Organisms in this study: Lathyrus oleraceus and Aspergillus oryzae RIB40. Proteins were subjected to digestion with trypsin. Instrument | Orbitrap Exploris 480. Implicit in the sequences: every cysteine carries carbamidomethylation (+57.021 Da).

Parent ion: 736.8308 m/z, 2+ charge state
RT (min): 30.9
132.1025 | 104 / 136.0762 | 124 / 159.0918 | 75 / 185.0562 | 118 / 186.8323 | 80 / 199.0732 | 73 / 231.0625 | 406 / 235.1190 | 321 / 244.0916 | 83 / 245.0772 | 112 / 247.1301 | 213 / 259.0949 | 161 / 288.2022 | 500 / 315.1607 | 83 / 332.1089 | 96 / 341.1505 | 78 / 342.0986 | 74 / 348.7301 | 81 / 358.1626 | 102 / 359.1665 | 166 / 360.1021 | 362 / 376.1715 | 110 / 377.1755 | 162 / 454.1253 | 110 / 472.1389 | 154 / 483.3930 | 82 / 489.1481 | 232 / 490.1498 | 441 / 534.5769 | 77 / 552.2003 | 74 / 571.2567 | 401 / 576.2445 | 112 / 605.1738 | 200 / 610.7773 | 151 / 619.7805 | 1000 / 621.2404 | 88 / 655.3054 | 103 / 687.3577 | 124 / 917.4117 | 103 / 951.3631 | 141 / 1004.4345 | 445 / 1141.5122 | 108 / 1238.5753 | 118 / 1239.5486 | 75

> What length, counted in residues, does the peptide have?
The peptide is 12 residues long.

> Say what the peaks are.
{"y2 +LR": 288.2022, "y5 +HFD": 687.3577, "y7 +DD": 917.4117, "y8 +S": 1004.4345, "y9 +H": 1141.5122, "y9 2+": 571.2567, "y10 +P": 1238.5753, "y10 2+": 619.7805, "y11 2+ +A": 655.3054, "y10-H2O 2+": 610.7773, "Imm-Y": 136.0762}

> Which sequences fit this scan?
YAPHSDDHFDLR
Posterior probability: 0.99
Alternatives: none found

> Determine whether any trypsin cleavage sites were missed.
None were missed.

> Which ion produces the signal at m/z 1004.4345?
At m/z 1004.4345 the ion is y8, which denotes the last 8 residues (SDDHFDLR), charge 1+.

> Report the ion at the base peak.
The ion observed at m/z 619.7805 is y10 2+. It represents the last 10 residues (PHSDDHFDLR), charge 2+.